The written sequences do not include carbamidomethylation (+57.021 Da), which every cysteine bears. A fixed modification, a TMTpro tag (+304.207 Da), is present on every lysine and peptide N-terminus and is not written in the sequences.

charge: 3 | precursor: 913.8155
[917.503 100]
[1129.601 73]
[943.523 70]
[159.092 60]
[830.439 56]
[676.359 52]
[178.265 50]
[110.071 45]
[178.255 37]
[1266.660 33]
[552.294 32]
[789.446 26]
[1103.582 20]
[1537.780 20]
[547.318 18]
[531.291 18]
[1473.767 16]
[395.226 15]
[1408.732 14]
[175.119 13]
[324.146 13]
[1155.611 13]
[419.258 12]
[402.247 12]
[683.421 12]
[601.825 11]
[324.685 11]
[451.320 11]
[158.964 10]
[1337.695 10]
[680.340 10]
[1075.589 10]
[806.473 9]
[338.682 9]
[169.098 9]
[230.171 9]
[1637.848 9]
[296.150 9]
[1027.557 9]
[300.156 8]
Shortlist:
#1 NQELQWVEAAHWIGLEENLR (prob. 0.99)
Mods: only the fixed ones | Formula: C117[13C]7H188N32[15N]2O36 | Monoisotopic mass: 2738.4101 Da | Intensity explained: 73% | Source protein: Band 3 anion transport protein (Slc4a1, P04919) | Location: 84-103 | Neutral mass: 2738.425 Da | Order not shown by the fragments: G14-E16, N18-L19
Ions assigned:
917.50 → b5
1129.60 → y9
943.52 → y8
159.09 → immonium W
830.44 → y7
676.36 → b3
110.07 → immonium H
1266.66 → y10
789.45 → b4
1103.58 → b6
1537.78 → y13
547.32 → b2
531.29 → y4
1473.77 → b10
1408.73 → y12
175.12 → y1
324.15 → HW internal
419.26 → b1
402.25 → y3
1337.70 → y11
1075.59 → a6
296.15 → HW-CO internal
300.16 → VEA internal

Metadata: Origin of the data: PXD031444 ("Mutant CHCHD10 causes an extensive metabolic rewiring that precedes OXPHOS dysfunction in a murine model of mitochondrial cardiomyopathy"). The sample was sourced from Mus musculus. The sample: material: heart. Protease for the digest: trypsin. Recorded with HCD fragmentation (instrument: Orbitrap Fusion Lumos).